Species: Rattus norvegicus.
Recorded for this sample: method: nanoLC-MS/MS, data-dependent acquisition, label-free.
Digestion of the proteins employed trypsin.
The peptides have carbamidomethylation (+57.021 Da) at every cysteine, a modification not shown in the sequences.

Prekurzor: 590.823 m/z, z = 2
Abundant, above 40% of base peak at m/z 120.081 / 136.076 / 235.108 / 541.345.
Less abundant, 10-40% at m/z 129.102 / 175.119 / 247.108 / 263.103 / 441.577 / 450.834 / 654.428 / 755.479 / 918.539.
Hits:
1. DFYTLPVGIR, probability 99%
PTMs: none
Molecular formula: C56H85N13O15
Theoretical neutral mass: 1179.6288 Da
Intensity explained: 88%
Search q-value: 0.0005
From protein: Beta-glucuronidase (Gusb, P06760)
Residues: 314-323
Neutral mass: 1179.631 Da
Stretches of unproven order: D1-F2, P6-I9
Peak identities: 120.081 F immonium, 136.076 Y immonium, 175.119 y_1, 235.108 a_2, 263.103 b_2, 541.345 y_5, 654.428 y_6, 755.479 y_7, 918.539 y_8